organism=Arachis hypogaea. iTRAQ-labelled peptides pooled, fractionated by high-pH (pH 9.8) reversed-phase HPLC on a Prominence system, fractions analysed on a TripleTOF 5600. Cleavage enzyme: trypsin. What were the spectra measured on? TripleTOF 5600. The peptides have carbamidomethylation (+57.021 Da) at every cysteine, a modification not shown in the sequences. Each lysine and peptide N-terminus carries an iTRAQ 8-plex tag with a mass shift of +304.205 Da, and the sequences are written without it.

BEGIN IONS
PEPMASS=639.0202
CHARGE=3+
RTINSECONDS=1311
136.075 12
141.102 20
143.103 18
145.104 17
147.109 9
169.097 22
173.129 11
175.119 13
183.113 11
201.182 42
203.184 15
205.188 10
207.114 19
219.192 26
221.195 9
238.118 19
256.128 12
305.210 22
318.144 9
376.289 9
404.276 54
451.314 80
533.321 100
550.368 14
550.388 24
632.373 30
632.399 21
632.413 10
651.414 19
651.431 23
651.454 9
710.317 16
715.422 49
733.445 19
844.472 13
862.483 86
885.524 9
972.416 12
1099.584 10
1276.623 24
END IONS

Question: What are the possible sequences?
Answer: VEVTEPASFTVK (99%)

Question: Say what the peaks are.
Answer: 533.321 (b2), 862.483 (b5), 451.314 (y1), 404.276 (b1), 715.422 (b4-H2O), 550.388 (y2), 651.431 (y3), 305.210 (cleaved tag), 169.097 (int. PA), 632.399 (b3), 141.102 (int. PA-CO), 733.445 (b4), 238.118 (int. PAS-H2O), 844.472 (b5-H2O), 256.128 (int. PAS), 1099.584 (b8-H2O), 376.289 (a1), 885.524 (y5)